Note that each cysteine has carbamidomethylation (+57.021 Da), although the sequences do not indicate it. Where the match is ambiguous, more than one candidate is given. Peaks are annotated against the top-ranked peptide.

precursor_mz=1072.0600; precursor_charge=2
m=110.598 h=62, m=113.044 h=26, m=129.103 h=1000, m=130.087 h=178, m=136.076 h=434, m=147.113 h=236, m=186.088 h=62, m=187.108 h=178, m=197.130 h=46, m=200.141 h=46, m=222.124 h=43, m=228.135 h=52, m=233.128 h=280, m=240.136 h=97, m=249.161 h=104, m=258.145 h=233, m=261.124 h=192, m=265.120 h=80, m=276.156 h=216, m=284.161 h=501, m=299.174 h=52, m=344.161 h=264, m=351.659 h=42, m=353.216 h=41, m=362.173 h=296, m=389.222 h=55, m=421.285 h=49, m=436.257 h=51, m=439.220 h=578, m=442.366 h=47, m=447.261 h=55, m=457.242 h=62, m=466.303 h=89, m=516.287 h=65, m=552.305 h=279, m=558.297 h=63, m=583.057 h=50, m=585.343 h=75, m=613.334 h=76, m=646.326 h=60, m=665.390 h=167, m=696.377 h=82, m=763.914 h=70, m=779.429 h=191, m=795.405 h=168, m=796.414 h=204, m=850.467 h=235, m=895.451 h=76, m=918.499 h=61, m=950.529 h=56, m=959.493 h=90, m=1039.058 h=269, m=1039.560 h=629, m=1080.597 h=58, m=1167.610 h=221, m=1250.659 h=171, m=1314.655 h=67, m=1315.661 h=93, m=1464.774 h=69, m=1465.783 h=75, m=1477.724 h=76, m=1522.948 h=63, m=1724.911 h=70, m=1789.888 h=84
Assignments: y1 +K 147.113 | y2 +E 276.156 | y3 +Y 439.220 | y4 +L 552.305 | y5 +L 665.390 | y6 +N 779.429 | y7 +A 850.467 | y10 +SMV 1167.610 | b14 2+ 796.414 | y1-H2O 129.103 | y1-NH3 130.087 | y2-H2O 258.145 | b3-H2O 353.216 | b5-H2O 613.334 | b8-NH3 959.493 | int. ANL 299.174 | int. PYT-H2O 344.161 | int. PYT 362.173 | int. KPY 389.222 | Y immonium 136.076
Likeliest peptide: Q(deam)IKPYTLMSMVANLLYEK [0.90]
Mods: deamidation on Q1
Elemental formula: C98H159N21O28S2
Calculated mass: 2142.1105 Da
Precursor error: -2.4 ppm
Bond coverage: 8 of 17
From protein: Proteasome subunit beta type-3 (PSMB3, P49720)
Taxon: Homo sapiens
Precursor neutral mass: 2142.105 Da
Stretches of unproven order: Q1-M8, S9-V11

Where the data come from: Biological source: Homo sapiens. Proteolytic enzyme: trypsin. Dissociation method: HCD.